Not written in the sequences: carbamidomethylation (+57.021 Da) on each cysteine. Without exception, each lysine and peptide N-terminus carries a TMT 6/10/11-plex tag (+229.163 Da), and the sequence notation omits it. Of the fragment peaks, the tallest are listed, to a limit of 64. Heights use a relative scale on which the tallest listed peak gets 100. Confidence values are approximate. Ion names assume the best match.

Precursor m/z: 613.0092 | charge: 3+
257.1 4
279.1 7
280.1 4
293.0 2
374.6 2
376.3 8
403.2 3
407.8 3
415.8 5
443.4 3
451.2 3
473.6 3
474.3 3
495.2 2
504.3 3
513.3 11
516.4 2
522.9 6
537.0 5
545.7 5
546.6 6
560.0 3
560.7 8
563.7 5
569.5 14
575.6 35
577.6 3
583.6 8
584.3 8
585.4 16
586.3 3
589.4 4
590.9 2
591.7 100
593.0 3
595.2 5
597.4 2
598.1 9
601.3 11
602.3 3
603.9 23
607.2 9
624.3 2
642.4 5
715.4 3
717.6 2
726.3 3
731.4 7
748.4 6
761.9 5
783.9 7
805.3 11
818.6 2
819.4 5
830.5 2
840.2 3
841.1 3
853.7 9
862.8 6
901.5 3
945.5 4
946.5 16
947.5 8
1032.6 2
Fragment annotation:
m/z 376.3: y1
m/z 513.3: y2
m/z 642.4: y3
m/z 805.3: y4
m/z 504.3: y6 2+
m/z 830.5: b6
m/z 901.5: b7
m/z 1032.6: b8
m/z 598.1: b9 2+
m/z 624.3: y3-H2O
m/z 601.3: y8-H2O 2+ or b4-NH3
m/z 607.2: precursor-H2O 3+
Top candidate: M(+15.99)LGALVAMYEHK
Match probability: 70%
Next best: MLGALVAM(+15.99)YEHK, probability 20%
Species: Homo sapiens
Neutral mass: 1836.006 Da

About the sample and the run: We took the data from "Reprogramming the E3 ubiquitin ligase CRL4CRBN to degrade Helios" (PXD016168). Taxon: Homo sapiens. Proteins were proteolysed with trypsin. Run on Orbitrap Fusion Lumos, fragmented with CID. MS2 resolution: low (0.5 m/z tolerance).